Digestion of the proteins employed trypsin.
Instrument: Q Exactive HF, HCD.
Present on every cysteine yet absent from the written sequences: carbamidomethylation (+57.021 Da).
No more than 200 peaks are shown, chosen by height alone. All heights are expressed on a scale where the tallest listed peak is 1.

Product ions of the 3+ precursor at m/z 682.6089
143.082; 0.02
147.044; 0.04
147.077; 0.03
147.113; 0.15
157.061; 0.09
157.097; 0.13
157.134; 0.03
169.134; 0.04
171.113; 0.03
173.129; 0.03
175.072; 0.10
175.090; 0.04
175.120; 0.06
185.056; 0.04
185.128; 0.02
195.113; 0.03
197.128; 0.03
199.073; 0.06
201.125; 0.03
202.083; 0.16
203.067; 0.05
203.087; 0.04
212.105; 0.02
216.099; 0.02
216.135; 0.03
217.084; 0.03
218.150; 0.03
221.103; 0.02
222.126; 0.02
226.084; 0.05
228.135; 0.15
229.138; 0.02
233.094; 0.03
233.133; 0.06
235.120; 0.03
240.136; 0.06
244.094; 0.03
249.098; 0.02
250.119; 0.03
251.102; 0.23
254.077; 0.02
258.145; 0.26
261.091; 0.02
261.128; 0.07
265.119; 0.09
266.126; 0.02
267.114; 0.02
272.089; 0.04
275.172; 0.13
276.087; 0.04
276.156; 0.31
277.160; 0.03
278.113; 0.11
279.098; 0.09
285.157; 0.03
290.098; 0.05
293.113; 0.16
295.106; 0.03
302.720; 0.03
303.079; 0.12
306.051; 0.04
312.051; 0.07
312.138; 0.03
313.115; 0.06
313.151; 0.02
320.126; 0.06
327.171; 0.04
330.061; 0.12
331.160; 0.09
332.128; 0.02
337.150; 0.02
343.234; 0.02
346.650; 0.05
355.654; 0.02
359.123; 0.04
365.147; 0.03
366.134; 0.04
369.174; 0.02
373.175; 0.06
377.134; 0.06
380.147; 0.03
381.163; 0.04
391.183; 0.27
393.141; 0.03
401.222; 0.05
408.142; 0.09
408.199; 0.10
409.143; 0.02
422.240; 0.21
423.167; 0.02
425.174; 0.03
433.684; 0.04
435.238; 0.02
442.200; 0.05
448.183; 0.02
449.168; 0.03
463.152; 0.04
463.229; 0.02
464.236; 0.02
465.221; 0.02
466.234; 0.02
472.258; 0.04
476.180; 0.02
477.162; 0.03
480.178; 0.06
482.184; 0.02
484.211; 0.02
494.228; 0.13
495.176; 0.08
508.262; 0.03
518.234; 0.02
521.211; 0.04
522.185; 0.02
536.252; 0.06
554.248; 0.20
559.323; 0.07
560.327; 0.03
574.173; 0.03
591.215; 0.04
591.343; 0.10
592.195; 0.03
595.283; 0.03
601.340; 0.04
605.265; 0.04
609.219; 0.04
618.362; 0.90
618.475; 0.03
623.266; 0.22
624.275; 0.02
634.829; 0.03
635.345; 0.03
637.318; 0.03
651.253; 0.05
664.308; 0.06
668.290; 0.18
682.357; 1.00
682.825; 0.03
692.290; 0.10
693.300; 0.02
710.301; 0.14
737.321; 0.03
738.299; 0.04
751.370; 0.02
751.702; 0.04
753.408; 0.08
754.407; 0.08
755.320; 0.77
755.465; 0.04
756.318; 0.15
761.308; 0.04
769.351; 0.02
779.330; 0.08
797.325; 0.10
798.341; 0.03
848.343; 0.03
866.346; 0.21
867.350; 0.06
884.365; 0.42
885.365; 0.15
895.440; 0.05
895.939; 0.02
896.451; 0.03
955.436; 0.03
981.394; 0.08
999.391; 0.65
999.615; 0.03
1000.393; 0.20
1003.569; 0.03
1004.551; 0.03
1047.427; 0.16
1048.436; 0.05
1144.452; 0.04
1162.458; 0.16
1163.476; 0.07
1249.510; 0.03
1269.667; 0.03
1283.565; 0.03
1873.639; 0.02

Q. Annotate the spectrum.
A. 755.320: y6 | 999.391: b9 | 884.365: b8 | 276.156: y2 | 391.183: y3 | 258.145: y2-H2O | 251.102: int. DY-CO | 623.266: b5 | 866.346: b8-H2O | 1000.393: b9 M+1 | 554.248: y4 | 668.290: y5 | 202.083: int. SN | 1162.458: b10 | 293.113: int. YE | 1047.427: y8 | 756.318: y6 M+1 | 885.365: b8 M+1 | 147.113: y1 | 710.301: b6 | 494.228: b4 | 278.113: int. NY | 175.072: int. SS | 797.325: b7 | 692.290: b6-H2O | 265.119: int. YE-CO | 279.098: int. DY | 331.160: b3 | 157.061: int. SS-H2O | 408.142: int. DYE | 495.176: int. SDYE | 779.330: b7-H2O | 867.350: b8-H2O M+1 | 373.175: y3-H2O | 199.073: int. ES-H2O | 346.650: b6-H2O++ | 203.067: int. SD | 1048.436: y8 M+1 | 290.098: int. SSD | 433.684: b8-H2O++ | 738.299: y6-NH3 | 605.265: b5-H2O | 1144.452: b10-H2O | 272.089: int. SSD-H2O | 185.056: int. SD-H2O | 203.087: int. SN M+1 | 365.147: int. SNY | 250.119: int. NY-CO | 393.141: int. NYD | 216.135: b2 | 217.084: int. ES | 147.077: int. SS-CO | 380.147: int. YES | 277.160: y2 M+1 | 312.138: b5++ | 522.185: int. NYDE | 624.275: b5 M+1 | 313.151: b3-H2O | 409.143: int. DYE M+1 | 355.654: b6++

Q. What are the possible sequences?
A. KSDYESSSDYESNYDEK (firm, 99%)